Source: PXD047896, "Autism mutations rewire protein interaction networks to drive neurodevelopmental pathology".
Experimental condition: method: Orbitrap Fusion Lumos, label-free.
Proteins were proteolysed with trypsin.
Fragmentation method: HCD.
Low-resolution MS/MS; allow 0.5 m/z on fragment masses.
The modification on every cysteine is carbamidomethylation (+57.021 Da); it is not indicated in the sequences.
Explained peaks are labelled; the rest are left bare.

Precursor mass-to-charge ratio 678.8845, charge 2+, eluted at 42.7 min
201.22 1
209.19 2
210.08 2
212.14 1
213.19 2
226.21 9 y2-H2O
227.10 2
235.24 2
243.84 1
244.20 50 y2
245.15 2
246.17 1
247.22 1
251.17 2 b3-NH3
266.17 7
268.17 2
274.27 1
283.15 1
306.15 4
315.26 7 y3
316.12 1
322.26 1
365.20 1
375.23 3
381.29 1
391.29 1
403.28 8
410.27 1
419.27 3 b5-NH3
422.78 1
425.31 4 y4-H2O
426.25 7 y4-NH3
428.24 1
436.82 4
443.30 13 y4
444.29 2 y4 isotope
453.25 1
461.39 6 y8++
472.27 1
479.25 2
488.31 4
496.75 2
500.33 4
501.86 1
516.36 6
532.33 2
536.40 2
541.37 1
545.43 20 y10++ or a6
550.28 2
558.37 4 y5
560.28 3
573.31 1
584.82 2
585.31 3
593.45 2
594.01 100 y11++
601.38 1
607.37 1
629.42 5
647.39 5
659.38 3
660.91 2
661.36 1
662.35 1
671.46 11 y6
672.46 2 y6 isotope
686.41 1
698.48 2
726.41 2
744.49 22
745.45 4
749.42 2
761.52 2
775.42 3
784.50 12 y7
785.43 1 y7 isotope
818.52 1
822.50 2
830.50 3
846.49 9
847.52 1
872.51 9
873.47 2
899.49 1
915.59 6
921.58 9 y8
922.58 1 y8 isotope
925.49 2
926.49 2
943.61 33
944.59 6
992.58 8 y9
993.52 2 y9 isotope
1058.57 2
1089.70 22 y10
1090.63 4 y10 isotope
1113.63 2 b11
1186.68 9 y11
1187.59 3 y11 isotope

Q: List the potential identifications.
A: GIPPAHILDQAPK
Estimated confidence: 0.99

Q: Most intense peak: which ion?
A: The ion at m/z 594.01 is y11++, corresponding to the last 11 residues (PPAHILDQAPK), charge 2+.